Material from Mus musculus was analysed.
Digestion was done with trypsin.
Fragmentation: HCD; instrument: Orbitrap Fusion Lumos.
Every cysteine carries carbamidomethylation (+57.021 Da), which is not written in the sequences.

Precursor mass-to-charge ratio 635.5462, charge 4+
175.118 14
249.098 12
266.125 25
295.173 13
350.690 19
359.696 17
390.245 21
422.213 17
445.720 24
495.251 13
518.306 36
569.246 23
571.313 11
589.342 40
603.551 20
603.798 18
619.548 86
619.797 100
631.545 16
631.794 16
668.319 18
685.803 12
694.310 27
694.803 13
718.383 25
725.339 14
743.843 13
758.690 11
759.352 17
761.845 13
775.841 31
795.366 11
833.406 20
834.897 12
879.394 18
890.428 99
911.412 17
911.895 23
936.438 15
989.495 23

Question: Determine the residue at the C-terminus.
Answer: Arginine, written R.

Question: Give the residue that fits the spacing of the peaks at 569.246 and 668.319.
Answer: The gap amounts to 99.073; the matching residue is valine (V) at residue mass 99.068.

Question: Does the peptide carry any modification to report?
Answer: Yes, namely oxidation on M5 and oxidation on M8.

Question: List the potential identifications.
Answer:
- HQGVM(+15.99)VGM(+15.99)GQKDSYVGDEAQSKR (very high)

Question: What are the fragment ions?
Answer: 175.118 (y1+), 249.098 (b2-NH3+), 266.125 (b2+), 295.173 (y5++), 350.690 (y6-H2O++), 359.696 (y6++), 390.245 (y3+), 422.213 (b4+), 445.720 (y8++), 495.251 (y9++), 518.306 (y4+), 569.246 (b5+), 589.342 (y5+), 619.548 (prec-CH4SO++++), 619.797 (prec-CH4SO++++ isotope), 668.319 (b6+), 685.803 (b13-NH3++), 694.310 (b13++), 718.383 (y6+), 725.339 (b7+), 758.690 (y21+++), 775.841 (b14++), 833.406 (y7+), 890.428 (y8+), 911.412 (b17++), 936.438 (y17++), 989.495 (y9+)